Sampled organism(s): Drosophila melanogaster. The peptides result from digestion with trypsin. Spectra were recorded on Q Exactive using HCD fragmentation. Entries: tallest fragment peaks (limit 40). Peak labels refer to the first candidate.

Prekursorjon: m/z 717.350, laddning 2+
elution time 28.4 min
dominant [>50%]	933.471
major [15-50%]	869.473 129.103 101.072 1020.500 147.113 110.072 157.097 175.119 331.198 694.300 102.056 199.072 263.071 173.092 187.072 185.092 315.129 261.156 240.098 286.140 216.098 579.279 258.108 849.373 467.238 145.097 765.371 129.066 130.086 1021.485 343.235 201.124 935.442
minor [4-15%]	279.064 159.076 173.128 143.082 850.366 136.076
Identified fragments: {"147.113": "y1 +K", "331.198": "y3 +PS", "579.279": "y5 +M[Oxidation]T", "933.471": "y9", "467.238": "y9 2+", "1020.500": "y10 +S", "157.097": "b2 +VG", "286.140": "b3 +E", "130.086": "y1-NH3", "869.473": "y9-CH4SO", "129.103": "a2", "315.129": "internal GEQ", "101.072": "Imm-Q", "102.056": "Imm-E"}
Proposed peptide: VGEQSPASVM[Oxidation]TPSK
Reliability: 0.99
Runners-up: none close
Theoretical neutral mass: 1432.6868 Da; Backbone bonds with an ion: 7 of 13; Protein match: FACT complex subunit spt16 (dre4, Q8IRG6); Location: 410-423; Observed mass: 1432.685 Da; Order taken from the database: V1-G2, P6-V9, M10-T11, P12-S13